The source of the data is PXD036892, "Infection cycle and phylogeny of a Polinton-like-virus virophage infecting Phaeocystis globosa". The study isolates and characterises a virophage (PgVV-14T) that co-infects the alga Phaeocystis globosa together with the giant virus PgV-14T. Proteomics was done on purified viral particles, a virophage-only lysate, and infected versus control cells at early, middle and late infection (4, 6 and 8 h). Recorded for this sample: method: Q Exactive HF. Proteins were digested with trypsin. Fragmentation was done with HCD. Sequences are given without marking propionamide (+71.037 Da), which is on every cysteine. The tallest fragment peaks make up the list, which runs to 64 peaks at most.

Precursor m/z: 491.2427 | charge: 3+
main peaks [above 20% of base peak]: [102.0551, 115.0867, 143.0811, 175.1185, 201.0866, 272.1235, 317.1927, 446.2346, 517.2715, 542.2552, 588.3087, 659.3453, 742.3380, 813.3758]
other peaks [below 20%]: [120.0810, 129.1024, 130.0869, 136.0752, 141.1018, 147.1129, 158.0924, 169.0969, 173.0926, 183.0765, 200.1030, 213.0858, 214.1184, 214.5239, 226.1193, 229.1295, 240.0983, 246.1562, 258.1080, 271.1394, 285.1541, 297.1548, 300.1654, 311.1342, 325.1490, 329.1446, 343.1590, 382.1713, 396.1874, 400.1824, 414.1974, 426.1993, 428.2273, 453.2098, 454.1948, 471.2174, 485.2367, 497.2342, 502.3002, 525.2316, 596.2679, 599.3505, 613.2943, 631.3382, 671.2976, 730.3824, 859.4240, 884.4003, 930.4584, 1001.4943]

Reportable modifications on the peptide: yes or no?
Modifications to report: none.

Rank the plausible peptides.
EAAAAEQAAAEAAAAR - strong

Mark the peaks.
102.0551 = a1, 115.0867 = internal-AA-CO, 143.0811 = internal-AA, 158.0924 = y1-NH3, 173.0926 = a2, 175.1185 = y1, 183.0765 = b2-H2O, 200.1030 = internal-QA, 201.0866 = b2, 214.1184 = internal-AAA, 229.1295 = y2-NH3, 240.0983 = internal-EQ-H2O, 246.1562 = y2, 258.1080 = internal-EQ, 271.1394 = internal-QAA, 272.1235 = b3, 285.1541 = internal-AAAA, 300.1654 = y3-NH3, 311.1342 = internal-AEQ-H2O, 317.1927 = y3, 325.1490 = b4-H2O, 329.1446 = internal-AEQ, 343.1590 = b4, 396.1874 = b5-H2O, 400.1824 = internal-AAEQ, 414.1974 = b5, 485.2367 = precursor-H2O^3, 525.2316 = b6-H2O, 588.3087 = y6, 659.3453 = y7, 671.2976 = b7, 730.3824 = y8, 742.3380 = b8, 813.3758 = b9, 884.4003 = b10

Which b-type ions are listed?
b2, b3, b4, b5, b7, b8, b9 and b10.

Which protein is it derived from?
Uncharacterized protein (PANT1444_LOCUS19813, A0A7S0I2N9, Phaeocystis antarctica), residues 58 to 73 (shared; other genes: 1).